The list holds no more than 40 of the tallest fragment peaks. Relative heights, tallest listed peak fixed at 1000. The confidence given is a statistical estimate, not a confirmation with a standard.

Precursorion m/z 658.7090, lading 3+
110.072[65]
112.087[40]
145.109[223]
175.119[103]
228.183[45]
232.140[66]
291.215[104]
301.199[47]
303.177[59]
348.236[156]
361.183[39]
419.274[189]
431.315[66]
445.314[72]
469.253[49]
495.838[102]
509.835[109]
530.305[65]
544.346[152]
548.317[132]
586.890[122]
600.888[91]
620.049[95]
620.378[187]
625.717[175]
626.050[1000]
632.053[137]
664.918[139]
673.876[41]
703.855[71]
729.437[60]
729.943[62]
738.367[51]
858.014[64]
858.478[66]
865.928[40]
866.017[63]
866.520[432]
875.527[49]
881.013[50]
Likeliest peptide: (itraq4)-LK(itraq4)SK(itraq4)ES(ph)LQEAGK(itraq4)
Posterior probability: 0.99
Modifications: an iTRAQ 4-plex tag on the N-terminus, an iTRAQ 4-plex tag on K2, an iTRAQ 4-plex tag on K4, phosphorylation on S6 and an iTRAQ 4-plex tag on K12; Formula: C72[13C]12H149N20[15N]4O27P; Error: +0.3 ppm; Explained intensity: 55%; Measured neutral mass: 1973.105 Da; Order not shown by the fragments: L1-K4, S6-Q8
Marked peaks: 145.109 cleaved tag, 291.215 y1, 348.236 y2, 419.274 y3, 445.314 b4(2+), 509.835 b5(2+), 530.305 y4-H2O, 544.346 b6-H3PO4(2+), 548.317 y4, 600.888 b7-H3PO4(2+), 626.050 precursor-H3PO4(3+), 664.918 b8-H3PO4(2+), 673.876 y10-H3PO4(2+), 729.437 b9-H3PO4(2+), 729.943 b9-H3PO4(2+) 13C, 858.478 y7-H3PO4

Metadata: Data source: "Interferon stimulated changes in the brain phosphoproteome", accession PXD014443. Sample origin: Mus musculus. Recorded for this sample: material: primary astrocytes; extract: singly phosphorylated peptides; fraction: 2. Proteolysis: trypsin. Measured on Q Exactive.